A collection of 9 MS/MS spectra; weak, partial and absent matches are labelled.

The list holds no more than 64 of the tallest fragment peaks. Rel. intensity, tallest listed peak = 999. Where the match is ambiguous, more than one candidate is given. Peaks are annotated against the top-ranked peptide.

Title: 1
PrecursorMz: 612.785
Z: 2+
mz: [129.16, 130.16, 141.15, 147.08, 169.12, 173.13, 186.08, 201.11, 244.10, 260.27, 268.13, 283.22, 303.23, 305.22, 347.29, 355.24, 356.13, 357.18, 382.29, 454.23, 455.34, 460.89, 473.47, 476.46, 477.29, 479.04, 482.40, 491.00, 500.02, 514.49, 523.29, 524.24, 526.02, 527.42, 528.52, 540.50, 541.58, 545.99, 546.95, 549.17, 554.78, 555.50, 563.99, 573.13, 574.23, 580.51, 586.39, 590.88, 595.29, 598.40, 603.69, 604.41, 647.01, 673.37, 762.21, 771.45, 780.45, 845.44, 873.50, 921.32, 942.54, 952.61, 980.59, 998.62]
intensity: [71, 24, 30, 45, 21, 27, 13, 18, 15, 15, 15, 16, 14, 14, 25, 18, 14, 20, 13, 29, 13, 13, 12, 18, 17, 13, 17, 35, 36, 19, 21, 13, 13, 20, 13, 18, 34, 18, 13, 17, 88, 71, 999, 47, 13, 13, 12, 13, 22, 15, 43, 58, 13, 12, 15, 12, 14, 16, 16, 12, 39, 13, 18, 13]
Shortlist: none found

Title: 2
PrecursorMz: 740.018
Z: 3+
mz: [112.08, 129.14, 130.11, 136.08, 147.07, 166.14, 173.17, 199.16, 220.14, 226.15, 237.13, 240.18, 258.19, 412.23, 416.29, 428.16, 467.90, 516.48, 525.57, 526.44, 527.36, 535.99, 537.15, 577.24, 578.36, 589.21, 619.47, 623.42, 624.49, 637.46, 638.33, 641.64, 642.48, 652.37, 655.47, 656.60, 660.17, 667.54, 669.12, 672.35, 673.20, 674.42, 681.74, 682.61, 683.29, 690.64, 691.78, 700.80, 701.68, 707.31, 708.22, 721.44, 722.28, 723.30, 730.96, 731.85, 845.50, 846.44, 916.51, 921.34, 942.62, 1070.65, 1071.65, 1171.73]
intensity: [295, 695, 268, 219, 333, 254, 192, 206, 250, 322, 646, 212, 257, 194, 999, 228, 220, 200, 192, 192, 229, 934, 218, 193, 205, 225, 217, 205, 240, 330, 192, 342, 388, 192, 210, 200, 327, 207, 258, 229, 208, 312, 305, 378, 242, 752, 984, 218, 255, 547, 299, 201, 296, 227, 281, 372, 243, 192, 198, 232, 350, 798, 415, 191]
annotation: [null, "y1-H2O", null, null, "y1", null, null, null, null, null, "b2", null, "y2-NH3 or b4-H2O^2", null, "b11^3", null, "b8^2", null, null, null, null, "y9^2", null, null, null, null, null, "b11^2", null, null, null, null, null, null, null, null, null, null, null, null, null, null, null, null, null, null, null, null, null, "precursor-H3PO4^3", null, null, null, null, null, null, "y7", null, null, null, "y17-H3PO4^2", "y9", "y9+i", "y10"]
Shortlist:
- VHS[+79.9663]ESDKAITPQAQEELQK 40%
- VHSESDKAIT[+79.9663]PQAQEELQK 35%
- VHSES[+79.9663]DKAITPQAQEELQK 25%
The doubt is over which residue is modified.
From protein: A-kinase anchor protein 12 (AKAP12, Q02952)
Protein positions: 1751-1769

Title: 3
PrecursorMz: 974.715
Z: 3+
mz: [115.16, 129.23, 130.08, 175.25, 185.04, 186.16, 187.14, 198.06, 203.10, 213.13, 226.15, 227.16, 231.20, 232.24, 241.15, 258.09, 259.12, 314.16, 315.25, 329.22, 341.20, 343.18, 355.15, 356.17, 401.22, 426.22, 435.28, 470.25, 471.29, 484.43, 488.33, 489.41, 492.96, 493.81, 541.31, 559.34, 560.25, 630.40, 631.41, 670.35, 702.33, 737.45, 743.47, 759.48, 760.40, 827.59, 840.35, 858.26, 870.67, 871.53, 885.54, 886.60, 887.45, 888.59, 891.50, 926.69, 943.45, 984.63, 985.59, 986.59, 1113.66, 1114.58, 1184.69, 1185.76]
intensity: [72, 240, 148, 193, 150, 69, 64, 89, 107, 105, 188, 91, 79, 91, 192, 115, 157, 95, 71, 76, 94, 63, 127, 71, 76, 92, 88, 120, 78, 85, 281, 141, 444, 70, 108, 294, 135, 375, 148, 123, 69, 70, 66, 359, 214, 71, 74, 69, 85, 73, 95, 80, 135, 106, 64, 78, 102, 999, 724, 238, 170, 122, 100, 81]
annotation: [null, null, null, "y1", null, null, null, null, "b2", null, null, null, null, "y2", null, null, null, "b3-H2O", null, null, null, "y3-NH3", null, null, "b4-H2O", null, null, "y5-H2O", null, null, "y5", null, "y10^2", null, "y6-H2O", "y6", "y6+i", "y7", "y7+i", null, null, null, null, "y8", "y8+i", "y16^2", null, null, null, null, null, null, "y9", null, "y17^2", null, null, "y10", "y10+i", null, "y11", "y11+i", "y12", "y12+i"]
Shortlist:
- TTESGS[+79.9663]DS[+79.9663]ESKPDQEAEPQEAAGAQGR 15%
- TTES[+79.9663]GSDS[+79.9663]ESKPDQEAEPQEAAGAQGR 15%
- TTESGS[+79.9663]DSES[+79.9663]KPDQEAEPQEAAGAQGR 15%
- TTES[+79.9663]GS[+79.9663]DSESKPDQEAEPQEAAGAQGR 15%
The doubt is over which residue is modified.

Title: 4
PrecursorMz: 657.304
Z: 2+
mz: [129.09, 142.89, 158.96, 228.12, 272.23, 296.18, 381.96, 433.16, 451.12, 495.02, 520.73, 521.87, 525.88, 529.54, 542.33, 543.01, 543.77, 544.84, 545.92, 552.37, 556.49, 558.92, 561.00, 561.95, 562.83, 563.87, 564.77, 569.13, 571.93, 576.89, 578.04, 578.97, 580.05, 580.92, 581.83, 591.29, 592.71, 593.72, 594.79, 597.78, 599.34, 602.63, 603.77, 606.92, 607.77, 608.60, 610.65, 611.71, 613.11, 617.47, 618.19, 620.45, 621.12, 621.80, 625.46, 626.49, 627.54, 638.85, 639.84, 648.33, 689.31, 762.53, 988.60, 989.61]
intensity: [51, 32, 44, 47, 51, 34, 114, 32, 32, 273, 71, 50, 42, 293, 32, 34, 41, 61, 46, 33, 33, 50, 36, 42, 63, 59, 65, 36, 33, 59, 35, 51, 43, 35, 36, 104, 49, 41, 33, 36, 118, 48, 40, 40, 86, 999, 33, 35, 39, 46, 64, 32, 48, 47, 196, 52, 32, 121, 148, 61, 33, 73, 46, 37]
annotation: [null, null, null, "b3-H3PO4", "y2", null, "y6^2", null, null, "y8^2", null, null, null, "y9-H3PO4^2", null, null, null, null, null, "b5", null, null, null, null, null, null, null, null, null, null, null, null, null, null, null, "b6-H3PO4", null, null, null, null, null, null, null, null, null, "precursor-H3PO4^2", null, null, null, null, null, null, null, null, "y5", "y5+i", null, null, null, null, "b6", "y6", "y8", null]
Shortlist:
- SAS[+79.9663]PEHPQKPR 99%
Modified residues: phosphorylation on S3
From protein: Coiled-coil domain-containing protein 85A (CCDC85A, Q96PX6)
Protein positions: 253-263

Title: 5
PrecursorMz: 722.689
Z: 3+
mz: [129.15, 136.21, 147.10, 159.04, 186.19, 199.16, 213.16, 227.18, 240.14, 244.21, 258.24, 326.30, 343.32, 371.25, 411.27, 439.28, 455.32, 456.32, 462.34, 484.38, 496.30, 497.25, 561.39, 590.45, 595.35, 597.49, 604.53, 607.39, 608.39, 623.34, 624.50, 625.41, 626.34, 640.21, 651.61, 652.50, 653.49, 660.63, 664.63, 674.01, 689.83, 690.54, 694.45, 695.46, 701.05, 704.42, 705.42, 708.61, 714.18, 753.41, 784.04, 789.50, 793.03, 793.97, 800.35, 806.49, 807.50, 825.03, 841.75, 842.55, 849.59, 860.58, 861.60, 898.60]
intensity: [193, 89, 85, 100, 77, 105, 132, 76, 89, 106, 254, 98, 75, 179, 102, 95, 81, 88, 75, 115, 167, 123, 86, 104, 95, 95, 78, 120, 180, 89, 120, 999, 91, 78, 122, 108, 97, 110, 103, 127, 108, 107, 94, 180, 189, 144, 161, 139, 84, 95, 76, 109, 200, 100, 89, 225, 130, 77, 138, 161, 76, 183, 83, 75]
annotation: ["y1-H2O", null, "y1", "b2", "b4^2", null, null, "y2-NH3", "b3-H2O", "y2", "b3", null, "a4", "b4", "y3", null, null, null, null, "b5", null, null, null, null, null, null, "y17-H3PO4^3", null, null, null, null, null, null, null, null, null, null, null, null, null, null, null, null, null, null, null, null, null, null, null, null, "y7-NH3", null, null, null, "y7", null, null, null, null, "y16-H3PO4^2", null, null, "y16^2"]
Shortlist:
- TGVLLPSS[+79.9663]PEAEVPGKLS[+79.9663]PK 80%
- TGVLLPS[+79.9663]SPEAEVPGKLS[+79.9663]PK 15%
The doubt is over which residue is modified.
From protein: NUAK family SNF1-like kinase 1 (NUAK1, O60285)
Protein positions: 438-457

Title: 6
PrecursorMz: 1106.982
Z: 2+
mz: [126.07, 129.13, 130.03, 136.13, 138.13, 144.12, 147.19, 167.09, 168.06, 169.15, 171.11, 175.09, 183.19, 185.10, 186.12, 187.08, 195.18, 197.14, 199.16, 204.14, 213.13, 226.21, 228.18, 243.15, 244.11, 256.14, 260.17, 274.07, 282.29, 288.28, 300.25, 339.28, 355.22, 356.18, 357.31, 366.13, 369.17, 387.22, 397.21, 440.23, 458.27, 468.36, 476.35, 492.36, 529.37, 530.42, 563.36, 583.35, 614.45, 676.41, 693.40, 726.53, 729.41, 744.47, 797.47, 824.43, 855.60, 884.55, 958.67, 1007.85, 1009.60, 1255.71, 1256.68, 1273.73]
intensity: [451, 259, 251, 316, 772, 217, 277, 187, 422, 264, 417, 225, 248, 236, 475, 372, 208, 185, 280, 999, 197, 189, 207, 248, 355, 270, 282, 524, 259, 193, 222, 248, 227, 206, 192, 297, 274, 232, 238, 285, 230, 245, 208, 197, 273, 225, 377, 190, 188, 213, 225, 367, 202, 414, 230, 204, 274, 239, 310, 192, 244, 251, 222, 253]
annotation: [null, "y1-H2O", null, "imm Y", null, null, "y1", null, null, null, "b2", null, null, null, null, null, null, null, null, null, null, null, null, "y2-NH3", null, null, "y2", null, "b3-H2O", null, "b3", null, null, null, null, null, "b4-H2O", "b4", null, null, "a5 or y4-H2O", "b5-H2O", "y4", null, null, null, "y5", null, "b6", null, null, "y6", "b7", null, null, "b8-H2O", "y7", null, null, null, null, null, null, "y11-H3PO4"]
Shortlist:
- LGESVQDLSS[+79.9663]FDEYSSELK 55%
- LGESVQDLS[+79.9663]SFDEYSSELK 45%
The doubt is over which residue is modified.
From protein: V-type proton ATPase subunit H (ATP6V1H, Q9UI12)
Protein positions: 342-360

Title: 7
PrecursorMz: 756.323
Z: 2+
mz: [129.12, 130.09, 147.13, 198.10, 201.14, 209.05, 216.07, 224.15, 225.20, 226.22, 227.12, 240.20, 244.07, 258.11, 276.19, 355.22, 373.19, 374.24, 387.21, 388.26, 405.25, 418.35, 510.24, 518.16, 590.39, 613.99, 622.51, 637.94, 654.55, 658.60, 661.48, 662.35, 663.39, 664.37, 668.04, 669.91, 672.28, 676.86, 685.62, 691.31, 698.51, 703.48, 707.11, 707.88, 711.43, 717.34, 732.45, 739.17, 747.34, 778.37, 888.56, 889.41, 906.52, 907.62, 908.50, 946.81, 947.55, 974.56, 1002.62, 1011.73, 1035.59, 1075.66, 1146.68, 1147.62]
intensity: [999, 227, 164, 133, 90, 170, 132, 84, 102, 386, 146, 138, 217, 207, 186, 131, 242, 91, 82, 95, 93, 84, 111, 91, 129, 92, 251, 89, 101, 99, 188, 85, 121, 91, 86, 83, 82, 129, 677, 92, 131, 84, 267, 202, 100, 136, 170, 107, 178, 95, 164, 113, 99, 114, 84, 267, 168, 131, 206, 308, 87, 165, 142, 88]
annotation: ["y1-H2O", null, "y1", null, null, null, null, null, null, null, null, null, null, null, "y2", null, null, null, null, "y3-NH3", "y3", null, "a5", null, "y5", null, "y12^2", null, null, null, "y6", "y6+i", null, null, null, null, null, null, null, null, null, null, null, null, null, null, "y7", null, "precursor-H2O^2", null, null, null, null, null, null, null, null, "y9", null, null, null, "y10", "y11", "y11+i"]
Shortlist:
- TS[+79.9663]PATNQAAGQEEK 85%
- T[+79.9663]SPATNQAAGQEEK 10%
The doubt is over which residue is modified.
Modified residues: phosphorylation on S2
From protein: Purkinje cell protein 4-like protein 1 (PCP4L1, A6NKN8)
Protein positions: 8-21

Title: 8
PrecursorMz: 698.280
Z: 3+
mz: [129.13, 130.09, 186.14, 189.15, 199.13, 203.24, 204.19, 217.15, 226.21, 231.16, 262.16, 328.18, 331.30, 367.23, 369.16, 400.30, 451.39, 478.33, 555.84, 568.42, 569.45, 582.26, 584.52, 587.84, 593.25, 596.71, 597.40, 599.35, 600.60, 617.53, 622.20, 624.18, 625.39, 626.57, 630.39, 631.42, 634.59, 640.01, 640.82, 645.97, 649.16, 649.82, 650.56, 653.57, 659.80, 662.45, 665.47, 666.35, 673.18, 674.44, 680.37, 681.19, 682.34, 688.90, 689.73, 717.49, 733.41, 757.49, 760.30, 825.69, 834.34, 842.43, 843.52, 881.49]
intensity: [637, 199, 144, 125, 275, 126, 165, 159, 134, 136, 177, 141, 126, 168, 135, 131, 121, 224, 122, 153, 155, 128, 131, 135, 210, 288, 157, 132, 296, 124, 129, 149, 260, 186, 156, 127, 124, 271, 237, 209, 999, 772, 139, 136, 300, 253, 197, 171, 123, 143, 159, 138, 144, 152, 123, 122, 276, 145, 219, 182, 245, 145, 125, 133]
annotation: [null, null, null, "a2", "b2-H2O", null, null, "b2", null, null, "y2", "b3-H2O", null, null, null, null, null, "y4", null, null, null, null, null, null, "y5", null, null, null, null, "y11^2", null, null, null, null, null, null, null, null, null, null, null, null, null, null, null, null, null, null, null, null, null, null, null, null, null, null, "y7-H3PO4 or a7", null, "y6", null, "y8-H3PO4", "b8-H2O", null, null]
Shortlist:
- ESESEAKVDGETAS[+79.9663]DSESR 90%
- ESESEAKVDGET[+79.9663]ASDSESR 5%
The doubt is over which residue is modified.
Modified residues: phosphorylation on S14
From protein: Phosphatidate cytidylyltransferase 2 (CDS2, O95674)
Protein positions: 20-38

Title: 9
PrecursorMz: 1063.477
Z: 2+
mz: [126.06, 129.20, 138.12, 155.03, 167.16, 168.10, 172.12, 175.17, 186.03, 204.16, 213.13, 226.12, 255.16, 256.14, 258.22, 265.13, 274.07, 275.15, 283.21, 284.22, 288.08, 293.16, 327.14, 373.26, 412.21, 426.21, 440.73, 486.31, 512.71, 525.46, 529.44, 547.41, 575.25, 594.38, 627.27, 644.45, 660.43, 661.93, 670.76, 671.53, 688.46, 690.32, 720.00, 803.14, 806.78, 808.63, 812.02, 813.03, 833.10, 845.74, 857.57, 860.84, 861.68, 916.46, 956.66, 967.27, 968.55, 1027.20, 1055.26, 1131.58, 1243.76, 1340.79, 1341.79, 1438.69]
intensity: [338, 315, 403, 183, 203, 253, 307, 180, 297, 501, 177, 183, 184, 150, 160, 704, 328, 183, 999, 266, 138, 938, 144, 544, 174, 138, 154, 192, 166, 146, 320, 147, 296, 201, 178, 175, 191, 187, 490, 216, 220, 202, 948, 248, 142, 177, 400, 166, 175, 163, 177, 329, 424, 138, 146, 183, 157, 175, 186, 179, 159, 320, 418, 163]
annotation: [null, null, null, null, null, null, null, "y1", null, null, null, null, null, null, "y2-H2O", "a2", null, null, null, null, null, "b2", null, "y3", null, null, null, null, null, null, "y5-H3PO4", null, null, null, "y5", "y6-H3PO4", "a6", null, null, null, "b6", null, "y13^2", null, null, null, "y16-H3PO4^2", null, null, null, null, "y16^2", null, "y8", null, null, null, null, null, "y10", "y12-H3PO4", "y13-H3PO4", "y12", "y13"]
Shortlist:
- EYIPGQPPLSQSSDSS[+79.9663]PTR 75%
- EYIPGQPPLSQSSDS[+79.9663]SPTR 15%
- EYIPGQPPLSQSS[+79.9663]DSSPTR 5%
The doubt is over which residue is modified.
From protein: Bifunctional glutamate/proline--tRNA ligase (EPRS1, P07814)
Protein positions: 871-889

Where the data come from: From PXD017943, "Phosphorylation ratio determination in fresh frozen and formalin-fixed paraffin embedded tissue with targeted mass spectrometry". Organism(s): Homo sapiens. Measured on Orbitrap Fusion Lumos. Expect fragment mass errors of up to 0.5 m/z.